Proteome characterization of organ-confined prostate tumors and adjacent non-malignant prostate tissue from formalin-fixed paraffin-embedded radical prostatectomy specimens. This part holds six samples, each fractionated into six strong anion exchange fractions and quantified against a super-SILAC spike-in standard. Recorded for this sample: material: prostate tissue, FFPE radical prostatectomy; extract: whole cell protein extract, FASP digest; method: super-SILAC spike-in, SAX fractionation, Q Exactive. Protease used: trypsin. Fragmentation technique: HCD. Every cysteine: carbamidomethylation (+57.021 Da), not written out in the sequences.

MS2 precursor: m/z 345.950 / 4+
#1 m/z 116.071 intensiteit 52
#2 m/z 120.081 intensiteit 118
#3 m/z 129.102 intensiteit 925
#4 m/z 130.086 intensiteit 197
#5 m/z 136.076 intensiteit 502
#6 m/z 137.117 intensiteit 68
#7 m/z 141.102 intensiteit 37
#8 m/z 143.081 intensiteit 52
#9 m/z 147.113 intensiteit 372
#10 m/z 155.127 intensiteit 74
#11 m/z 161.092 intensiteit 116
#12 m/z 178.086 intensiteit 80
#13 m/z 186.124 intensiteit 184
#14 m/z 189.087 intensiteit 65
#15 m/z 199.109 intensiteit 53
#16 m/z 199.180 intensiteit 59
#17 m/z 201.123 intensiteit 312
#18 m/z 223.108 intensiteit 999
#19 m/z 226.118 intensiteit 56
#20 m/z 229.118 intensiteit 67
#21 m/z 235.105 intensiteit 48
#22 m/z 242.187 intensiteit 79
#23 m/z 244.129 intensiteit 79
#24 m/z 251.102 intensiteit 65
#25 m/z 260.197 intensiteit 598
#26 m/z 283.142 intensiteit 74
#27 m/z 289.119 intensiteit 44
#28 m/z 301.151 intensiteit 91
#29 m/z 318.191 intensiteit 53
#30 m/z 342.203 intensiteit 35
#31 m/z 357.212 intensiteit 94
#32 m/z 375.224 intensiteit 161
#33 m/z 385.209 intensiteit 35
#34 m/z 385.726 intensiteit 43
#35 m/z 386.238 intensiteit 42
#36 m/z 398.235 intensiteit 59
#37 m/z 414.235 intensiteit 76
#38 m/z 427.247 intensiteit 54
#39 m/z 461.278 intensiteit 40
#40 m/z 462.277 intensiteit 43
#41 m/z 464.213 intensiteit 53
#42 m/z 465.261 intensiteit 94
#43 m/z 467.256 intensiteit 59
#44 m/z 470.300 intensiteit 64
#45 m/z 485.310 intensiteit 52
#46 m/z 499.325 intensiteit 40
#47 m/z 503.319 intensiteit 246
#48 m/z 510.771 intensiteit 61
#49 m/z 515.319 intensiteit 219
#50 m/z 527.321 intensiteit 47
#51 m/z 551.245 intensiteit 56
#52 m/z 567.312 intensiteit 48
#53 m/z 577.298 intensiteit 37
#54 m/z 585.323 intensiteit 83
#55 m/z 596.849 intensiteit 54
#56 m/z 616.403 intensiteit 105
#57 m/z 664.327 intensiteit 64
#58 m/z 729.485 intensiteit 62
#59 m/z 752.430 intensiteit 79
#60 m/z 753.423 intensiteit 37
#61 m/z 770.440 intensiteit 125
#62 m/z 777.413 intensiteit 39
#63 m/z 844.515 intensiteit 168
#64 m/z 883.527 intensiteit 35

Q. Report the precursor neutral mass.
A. Multiplying (m/z − 1.00728) by 4 gives a neutral mass of 1379.771 Da.

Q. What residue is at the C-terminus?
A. It is lysine (K).

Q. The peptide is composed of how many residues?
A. 12 residues.

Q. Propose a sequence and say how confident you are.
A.
* TSYGKDLIKDLK: 99%

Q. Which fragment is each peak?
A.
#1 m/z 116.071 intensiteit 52 [unassigned]
#2 m/z 120.081 intensiteit 118 [unassigned]
#3 m/z 129.102 intensiteit 925 [y1-H2O]
#4 m/z 130.086 intensiteit 197 [y1-NH3]
#5 m/z 136.076 intensiteit 502 [Y immonium]
#6 m/z 137.117 intensiteit 68 [unassigned]
#7 m/z 141.102 intensiteit 37 [unassigned]
#8 m/z 143.081 intensiteit 52 [unassigned]
#9 m/z 147.113 intensiteit 372 [y1]
#10 m/z 155.127 intensiteit 74 [unassigned]
#11 m/z 161.092 intensiteit 116 [a2]
#12 m/z 178.086 intensiteit 80 [unassigned]
#13 m/z 186.124 intensiteit 184 [unassigned]
#14 m/z 189.087 intensiteit 65 [b2]
#15 m/z 199.109 intensiteit 53 [unassigned]
#16 m/z 199.180 intensiteit 59 [unassigned]
#17 m/z 201.123 intensiteit 312 [unassigned]
#18 m/z 223.108 intensiteit 999 [unassigned]
#19 m/z 226.118 intensiteit 56 [unassigned]
#20 m/z 229.118 intensiteit 67 [unassigned]
#21 m/z 235.105 intensiteit 48 [unassigned]
#22 m/z 242.187 intensiteit 79 [y2-H2O]
#23 m/z 244.129 intensiteit 79 [unassigned]
#24 m/z 251.102 intensiteit 65 [unassigned]
#25 m/z 260.197 intensiteit 598 [y2]
#26 m/z 283.142 intensiteit 74 [unassigned]
#27 m/z 289.119 intensiteit 44 [unassigned]
#28 m/z 301.151 intensiteit 91 [internal GKD]
#29 m/z 318.191 intensiteit 53 [unassigned]
#30 m/z 342.203 intensiteit 35 [internal DLI]
#31 m/z 357.212 intensiteit 94 [y3-H2O]
#32 m/z 375.224 intensiteit 161 [y3]
#33 m/z 385.209 intensiteit 35 [unassigned]
#34 m/z 385.726 intensiteit 43 [unassigned]
#35 m/z 386.238 intensiteit 42 [unassigned]
#36 m/z 398.235 intensiteit 59 [y10^3]
#37 m/z 414.235 intensiteit 76 [internal GKDL]
#38 m/z 427.247 intensiteit 54 [y11^3]
#39 m/z 461.278 intensiteit 40 [unassigned]
#40 m/z 462.277 intensiteit 43 [unassigned]
#41 m/z 464.213 intensiteit 53 [internal YGKD]
#42 m/z 465.261 intensiteit 94 [unassigned]
#43 m/z 467.256 intensiteit 59 [unassigned]
#44 m/z 470.300 intensiteit 64 [internal KDLI]
#45 m/z 485.310 intensiteit 52 [y4-H2O]
#46 m/z 499.325 intensiteit 40 [unassigned]
#47 m/z 503.319 intensiteit 246 [y4]
#48 m/z 510.771 intensiteit 61 [unassigned]
#49 m/z 515.319 intensiteit 219 [y9^2]
#50 m/z 527.321 intensiteit 47 [unassigned]
#51 m/z 551.245 intensiteit 56 [unassigned]
#52 m/z 567.312 intensiteit 48 [unassigned]
#53 m/z 577.298 intensiteit 37 [unassigned]
#54 m/z 585.323 intensiteit 83 [unassigned]
#55 m/z 596.849 intensiteit 54 [y10^2]
#56 m/z 616.403 intensiteit 105 [y5]
#57 m/z 664.327 intensiteit 64 [unassigned]
#58 m/z 729.485 intensiteit 62 [y6]
#59 m/z 752.430 intensiteit 79 [unassigned]
#60 m/z 753.423 intensiteit 37 [unassigned]
#61 m/z 770.440 intensiteit 125 [unassigned]
#62 m/z 777.413 intensiteit 39 [unassigned]
#63 m/z 844.515 intensiteit 168 [y7]
#64 m/z 883.527 intensiteit 35 [unassigned]